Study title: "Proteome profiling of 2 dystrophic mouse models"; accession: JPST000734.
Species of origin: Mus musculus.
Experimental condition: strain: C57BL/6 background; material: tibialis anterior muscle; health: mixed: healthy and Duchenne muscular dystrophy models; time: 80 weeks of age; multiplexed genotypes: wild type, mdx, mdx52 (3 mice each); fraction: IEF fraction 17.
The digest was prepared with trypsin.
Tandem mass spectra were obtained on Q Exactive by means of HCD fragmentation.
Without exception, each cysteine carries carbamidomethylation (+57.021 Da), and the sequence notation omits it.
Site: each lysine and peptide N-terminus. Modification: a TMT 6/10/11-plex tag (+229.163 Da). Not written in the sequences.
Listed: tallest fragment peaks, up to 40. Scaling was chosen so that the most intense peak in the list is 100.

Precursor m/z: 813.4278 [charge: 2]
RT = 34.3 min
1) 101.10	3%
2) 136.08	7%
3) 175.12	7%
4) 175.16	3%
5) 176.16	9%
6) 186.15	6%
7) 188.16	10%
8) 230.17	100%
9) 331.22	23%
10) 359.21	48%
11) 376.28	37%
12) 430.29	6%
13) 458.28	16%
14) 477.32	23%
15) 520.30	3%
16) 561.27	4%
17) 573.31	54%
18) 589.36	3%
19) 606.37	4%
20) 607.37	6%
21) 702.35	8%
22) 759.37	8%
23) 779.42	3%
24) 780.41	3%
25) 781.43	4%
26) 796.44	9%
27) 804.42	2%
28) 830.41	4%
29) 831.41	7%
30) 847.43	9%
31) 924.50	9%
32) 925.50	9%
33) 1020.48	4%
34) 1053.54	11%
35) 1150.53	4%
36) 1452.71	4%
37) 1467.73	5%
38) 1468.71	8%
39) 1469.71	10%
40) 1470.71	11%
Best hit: EVDEGAW(+3.99)ETK 0.90
Modified residues: oxidation to kynurenine on W7
Calculated monoisotopic mass: 1624.8350 Da
Precursor mass error: +3.7 ppm
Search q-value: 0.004
Protein match: Protein LYRIC (Mtdh, Q80WJ7)
Residues whose order the peaks leave open: none
Fragment annotation: cleaved tag = 230.17, a(1) = 331.22, b(1) = 359.21, y(1) = 376.28, a(2) = 430.29, b(2) = 458.28, y(2) = 477.32, b(3) = 573.31, y(3) = 606.37, b(4) = 702.35, b(5) = 759.37, y(4)-NH3 = 779.42, y(4)-NH3 M+1 = 780.41, y(4) = 796.44, precursor-H2O 2+ = 804.42, b(6) = 830.41, y(6) = 924.50, y(6) M+1 = 925.50, b(7) = 1020.48, y(7) = 1053.54